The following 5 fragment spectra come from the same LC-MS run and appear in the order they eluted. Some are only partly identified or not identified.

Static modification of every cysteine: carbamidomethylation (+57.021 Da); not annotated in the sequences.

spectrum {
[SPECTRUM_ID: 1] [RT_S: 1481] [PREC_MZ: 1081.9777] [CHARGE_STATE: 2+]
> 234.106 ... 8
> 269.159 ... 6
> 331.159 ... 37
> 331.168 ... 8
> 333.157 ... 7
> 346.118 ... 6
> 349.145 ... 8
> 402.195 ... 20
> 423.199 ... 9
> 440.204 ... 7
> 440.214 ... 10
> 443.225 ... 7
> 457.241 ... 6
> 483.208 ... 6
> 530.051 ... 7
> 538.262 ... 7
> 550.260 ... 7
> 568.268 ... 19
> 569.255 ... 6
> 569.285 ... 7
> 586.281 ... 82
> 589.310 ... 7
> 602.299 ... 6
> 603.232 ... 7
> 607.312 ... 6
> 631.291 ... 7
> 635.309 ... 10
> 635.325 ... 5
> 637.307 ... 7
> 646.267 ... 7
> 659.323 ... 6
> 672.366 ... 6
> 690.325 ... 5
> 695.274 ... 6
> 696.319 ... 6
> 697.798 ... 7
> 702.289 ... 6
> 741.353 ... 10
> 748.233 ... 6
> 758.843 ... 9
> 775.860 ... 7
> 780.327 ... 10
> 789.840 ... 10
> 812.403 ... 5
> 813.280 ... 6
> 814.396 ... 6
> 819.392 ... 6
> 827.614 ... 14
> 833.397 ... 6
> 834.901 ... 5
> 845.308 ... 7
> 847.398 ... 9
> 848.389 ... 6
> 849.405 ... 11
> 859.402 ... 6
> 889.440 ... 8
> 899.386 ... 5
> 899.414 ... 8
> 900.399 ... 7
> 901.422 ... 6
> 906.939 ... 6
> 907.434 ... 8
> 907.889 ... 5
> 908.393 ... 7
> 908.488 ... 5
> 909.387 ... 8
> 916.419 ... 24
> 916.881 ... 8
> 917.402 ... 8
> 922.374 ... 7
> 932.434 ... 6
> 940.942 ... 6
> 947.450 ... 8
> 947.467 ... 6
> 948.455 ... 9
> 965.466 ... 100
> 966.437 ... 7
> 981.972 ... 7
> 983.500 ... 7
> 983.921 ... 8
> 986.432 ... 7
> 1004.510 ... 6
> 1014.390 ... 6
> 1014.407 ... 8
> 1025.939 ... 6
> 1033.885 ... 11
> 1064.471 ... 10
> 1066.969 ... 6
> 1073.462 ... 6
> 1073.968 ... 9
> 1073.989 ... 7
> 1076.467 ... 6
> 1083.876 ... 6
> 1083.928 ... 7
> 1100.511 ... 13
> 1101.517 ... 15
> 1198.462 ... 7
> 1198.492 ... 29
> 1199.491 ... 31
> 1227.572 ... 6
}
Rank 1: SPSPPTQHT(+79.97)GQPPGQPSAPSQ
Confidence: 40%
Also possible: SPS(+79.97)PPTQHTGQPPGQPSAPSQ, probability 35%; S(+79.97)PSPPTQHTGQPPGQPSAPSQ, probability 10%; SPSPPT(+79.97)QHTGQPPGQPSAPSQ, probability 5%
Species: Homo sapiens | Precursor neutral mass: 2161.941 Da
Fragment matches, taking the likeliest candidate: y2 = 234.106, y3 = 331.159, y4 = 402.195, y6 = 586.281, y10 = 965.466, b11 = 1198.492, b18(2+) = 916.881, y6-18 = 568.268, y6-17 = 569.255, y7-18 = 696.319, y10-18 = 947.450, y15-18(2+) = 789.840, y19-98(2+) = 940.942, b11-98 = 1100.511, b15-18(2+) = 780.327, b18-18(2+) = 907.889, b18-17(2+) = 908.393, prec-17(2+) = 1073.462, int(PSAPS) = 440.214, int(PGQPSA) = 538.262, y10-18 isotope = 948.455, prec-17(2+) isotope = 1073.968, b11-98 isotope = 1101.517, b11 isotope = 1199.491

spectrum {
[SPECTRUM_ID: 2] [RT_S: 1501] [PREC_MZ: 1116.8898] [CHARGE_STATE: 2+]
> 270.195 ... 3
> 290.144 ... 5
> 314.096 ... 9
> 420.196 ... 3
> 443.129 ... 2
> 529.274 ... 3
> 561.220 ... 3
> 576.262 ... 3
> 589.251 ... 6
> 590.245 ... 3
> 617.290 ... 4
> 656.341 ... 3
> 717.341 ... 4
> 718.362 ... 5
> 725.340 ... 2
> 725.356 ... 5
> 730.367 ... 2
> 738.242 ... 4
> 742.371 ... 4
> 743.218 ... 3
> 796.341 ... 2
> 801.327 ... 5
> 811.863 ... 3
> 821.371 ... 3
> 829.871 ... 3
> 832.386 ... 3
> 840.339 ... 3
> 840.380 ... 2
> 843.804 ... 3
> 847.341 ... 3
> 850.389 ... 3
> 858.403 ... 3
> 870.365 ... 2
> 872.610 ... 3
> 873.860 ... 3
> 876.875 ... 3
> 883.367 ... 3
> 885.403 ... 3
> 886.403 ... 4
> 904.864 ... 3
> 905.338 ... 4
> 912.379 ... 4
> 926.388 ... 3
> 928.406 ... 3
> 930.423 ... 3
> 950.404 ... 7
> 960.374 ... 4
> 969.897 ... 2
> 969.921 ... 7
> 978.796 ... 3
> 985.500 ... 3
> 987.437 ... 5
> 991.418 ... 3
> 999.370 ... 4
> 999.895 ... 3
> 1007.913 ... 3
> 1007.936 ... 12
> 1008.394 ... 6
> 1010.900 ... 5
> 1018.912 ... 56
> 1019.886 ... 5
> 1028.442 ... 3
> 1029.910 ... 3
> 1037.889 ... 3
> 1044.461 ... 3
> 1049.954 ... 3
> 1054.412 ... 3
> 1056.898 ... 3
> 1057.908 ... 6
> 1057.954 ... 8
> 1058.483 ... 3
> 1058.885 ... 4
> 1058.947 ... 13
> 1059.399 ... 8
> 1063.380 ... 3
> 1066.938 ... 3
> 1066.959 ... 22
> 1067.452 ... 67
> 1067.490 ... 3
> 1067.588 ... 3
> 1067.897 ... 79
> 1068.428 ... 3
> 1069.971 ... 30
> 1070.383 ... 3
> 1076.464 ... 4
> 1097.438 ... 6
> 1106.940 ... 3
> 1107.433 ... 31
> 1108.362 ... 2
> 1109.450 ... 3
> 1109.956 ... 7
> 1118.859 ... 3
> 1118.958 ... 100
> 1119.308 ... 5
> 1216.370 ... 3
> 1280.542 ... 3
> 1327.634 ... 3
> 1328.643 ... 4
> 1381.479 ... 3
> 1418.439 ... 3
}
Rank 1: RQEIES(+79.97)DS(+79.97)ES(+79.97)DGELQDR
Confidence: 70%
Also possible: anything else, probability 30%
Precursor neutral mass: 2231.765 Da
Fragment matches: y2 = 290.144, y6 = 717.341, y7 = 832.386, y8 = 999.370, b5 = 656.341, b6-98 = 725.356, b7-98 = 840.380, b9-18 = 1216.370, b11-98 = 1418.439, b12-98(2+) = 738.242, prec-98(2+) = 1067.897, prec-17(2+) = 1108.362

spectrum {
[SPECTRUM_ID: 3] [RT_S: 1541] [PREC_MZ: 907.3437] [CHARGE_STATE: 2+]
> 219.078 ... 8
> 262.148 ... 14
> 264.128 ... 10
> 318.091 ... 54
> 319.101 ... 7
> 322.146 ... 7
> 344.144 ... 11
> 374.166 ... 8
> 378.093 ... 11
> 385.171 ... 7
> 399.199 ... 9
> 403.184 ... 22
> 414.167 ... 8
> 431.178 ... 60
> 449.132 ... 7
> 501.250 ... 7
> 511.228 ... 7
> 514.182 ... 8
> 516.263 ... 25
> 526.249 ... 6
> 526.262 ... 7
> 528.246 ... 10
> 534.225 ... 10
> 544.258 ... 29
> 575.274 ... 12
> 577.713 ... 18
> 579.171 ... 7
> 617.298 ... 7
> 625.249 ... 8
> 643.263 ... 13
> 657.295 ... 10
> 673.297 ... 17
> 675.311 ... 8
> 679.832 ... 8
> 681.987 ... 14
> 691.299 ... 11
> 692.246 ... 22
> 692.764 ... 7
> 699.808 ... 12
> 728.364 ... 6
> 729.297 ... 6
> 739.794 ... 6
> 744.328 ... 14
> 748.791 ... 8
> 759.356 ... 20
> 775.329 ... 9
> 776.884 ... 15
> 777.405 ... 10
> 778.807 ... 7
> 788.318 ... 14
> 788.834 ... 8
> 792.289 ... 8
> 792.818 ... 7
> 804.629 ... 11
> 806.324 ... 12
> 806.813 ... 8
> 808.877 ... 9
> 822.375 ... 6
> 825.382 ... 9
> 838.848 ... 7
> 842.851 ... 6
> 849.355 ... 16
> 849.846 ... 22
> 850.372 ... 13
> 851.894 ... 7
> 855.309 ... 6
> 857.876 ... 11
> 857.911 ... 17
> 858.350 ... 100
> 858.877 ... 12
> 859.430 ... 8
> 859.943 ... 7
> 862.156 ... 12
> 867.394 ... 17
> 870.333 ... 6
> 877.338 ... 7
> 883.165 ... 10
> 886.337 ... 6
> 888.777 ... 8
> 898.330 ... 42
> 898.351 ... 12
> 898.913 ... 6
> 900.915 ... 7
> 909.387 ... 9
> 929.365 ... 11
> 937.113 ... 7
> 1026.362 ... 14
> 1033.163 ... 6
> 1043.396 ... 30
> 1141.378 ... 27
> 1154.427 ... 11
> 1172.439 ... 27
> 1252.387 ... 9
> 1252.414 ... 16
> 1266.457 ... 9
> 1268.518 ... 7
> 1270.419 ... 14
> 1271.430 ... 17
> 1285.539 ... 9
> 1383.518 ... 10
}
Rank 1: SDDLLEDS(+79.97)DSEEHSR
Confidence: 98%
Chemical formula: C67H105N20O37P | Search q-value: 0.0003 | Species: Homo sapiens | Precursor neutral mass: 1812.673 Da | Termini: one end was not made by the enzyme
Fragment matches: y2 = 262.148, y4 = 528.246, y5 = 657.295, y6 = 744.328, y8 = 1026.362, y9 = 1141.378, y10 = 1270.419, y11 = 1383.518, y11(2+) = 692.246, y12(2+) = 748.791, y13(2+) = 806.324, b3 = 318.091, b4 = 431.178, b5 = 544.258, b6 = 673.297, b7 = 788.318, y4-17 = 511.228, y9-98 = 1043.396, y10-98 = 1172.439, y10-18 = 1252.414, y11-98 = 1285.539, y11-98(2+) = 643.263, y12-98(2+) = 699.808, y12-18(2+) = 739.794, y14-17(2+) = 855.309, b5-18 = 526.249, a4 = 403.184, a5 = 516.263, prec-98(2+) = 858.350, prec-18(2+) = 898.330, int(DDL) = 344.144, y10 isotope = 1271.430

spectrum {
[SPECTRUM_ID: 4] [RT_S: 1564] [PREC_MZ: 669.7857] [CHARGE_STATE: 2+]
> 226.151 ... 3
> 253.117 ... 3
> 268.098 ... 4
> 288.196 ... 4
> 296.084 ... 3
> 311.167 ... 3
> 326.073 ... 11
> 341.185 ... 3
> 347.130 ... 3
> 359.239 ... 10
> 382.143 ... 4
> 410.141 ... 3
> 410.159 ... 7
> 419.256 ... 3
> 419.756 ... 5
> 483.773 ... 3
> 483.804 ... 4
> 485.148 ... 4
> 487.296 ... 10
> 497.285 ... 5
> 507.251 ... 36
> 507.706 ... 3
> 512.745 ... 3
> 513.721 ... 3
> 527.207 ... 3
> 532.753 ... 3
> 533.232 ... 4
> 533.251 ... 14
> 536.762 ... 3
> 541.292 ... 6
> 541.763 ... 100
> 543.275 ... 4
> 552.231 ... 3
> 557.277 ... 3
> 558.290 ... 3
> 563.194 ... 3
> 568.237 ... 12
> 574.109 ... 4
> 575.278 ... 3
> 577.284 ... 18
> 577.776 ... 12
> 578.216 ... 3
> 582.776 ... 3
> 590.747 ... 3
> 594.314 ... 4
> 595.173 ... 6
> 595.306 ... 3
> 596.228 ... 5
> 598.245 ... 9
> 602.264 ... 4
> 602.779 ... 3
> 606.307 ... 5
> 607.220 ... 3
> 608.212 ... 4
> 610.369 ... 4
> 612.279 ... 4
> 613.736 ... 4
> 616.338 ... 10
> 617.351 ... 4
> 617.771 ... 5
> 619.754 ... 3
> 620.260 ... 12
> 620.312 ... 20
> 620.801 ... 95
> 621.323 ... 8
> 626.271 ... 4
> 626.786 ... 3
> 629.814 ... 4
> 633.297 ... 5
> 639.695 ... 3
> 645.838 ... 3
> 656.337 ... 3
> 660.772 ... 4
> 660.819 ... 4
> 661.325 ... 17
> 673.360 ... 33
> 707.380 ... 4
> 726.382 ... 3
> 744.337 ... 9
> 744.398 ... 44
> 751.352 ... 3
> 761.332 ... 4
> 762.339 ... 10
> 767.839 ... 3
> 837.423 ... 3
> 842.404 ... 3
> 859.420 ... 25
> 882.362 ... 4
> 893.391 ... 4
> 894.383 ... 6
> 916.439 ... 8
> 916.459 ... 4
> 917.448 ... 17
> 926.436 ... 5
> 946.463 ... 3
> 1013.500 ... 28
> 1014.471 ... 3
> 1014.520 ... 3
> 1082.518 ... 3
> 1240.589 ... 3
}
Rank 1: SAS(+79.97)PGDAGEQAIR
Confidence: 99%
Chemical formula: C50H84N17O24P | Species: Homo sapiens | Precursor neutral mass: 1337.557 Da | Termini: one end was not made by the enzyme
Fragment matches: y3 = 359.239, y4 = 487.296, y5 = 616.338, y6 = 673.360, y7 = 744.398, y8 = 859.420, y9 = 916.439, y10 = 1013.500, y10(2+) = 507.251, y11(2+) = 590.747, y12(2+) = 626.271, b3 = 326.073, b6 = 595.173, y6-17 = 656.337, y7-18 = 726.382, y8-17 = 842.404, y11-98 = 1082.518, y11-98(2+) = 541.763, y12-98(2+) = 577.284, b7-98 = 568.237, b10-98 = 882.362, prec-98(2+) = 620.801, prec-18(2+) = 660.772, int(PGDAGE) = 527.207

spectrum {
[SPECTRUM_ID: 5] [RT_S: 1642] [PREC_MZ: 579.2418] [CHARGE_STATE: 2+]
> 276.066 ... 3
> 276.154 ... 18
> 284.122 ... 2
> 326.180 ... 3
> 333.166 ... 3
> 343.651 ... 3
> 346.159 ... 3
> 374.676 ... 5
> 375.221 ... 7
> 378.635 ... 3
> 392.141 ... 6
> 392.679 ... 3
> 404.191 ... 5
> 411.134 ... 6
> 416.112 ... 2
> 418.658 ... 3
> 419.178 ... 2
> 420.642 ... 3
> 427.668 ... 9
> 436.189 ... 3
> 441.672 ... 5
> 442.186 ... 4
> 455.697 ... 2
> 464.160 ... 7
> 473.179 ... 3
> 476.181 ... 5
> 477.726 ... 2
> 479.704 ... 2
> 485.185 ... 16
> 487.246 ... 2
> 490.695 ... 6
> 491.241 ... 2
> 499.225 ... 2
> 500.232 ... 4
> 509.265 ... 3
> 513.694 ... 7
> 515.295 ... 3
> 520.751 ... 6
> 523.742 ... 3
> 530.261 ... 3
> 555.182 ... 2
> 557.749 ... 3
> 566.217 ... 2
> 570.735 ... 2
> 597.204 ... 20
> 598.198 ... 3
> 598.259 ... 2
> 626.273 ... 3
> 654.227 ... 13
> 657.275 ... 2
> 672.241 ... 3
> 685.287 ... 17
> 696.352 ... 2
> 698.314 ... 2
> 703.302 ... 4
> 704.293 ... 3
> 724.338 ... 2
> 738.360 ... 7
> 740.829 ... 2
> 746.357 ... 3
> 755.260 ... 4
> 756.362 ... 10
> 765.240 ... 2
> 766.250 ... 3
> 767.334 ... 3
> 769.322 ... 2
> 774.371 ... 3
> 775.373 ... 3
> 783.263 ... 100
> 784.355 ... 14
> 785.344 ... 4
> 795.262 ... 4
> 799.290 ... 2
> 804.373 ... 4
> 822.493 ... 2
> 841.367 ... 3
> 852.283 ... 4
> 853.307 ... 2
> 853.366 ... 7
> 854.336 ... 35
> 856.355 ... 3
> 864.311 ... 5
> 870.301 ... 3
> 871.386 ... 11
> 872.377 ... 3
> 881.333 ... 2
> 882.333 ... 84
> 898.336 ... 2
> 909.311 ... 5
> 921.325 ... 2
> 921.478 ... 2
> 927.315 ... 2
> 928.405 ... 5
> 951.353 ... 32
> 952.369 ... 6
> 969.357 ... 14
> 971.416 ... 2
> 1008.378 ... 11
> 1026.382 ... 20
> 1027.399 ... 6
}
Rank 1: SRS(+79.97)GEGEVSGL
Confidence: 65%
Also possible: S(+79.97)RSGEGEVSGL, probability 30%
Species: Homo sapiens | Precursor neutral mass: 1156.469 Da
Fragment matches, taking the likeliest candidate: y3 = 276.154, y4 = 375.221, b3 = 411.134, b5 = 597.204, b6 = 654.227, b7 = 783.263, b7(2+) = 392.141, b8 = 882.333, b8(2+) = 441.672, b9 = 969.357, b9(2+) = 485.185, b10 = 1026.382, b10(2+) = 513.694, b5-98 = 499.225, b7-98 = 685.287, b7-18 = 765.240, b8-98 = 784.355, b8-18 = 864.311, b8-98(2+) = 392.679, b9-98 = 871.386, b9-18 = 951.353, b9-98(2+) = 436.189, b9-18(2+) = 476.181, b10-98 = 928.405, b10-18 = 1008.378, a8 = 854.336, prec-98(2+) = 530.261, prec-17(2+) = 570.735

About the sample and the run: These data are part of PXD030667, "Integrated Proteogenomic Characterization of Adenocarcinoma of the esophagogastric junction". The biological material was derived from Homo sapiens. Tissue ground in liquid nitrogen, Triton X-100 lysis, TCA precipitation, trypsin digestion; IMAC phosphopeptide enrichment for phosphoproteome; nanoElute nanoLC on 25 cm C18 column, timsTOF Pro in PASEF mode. Protease used: trypsin.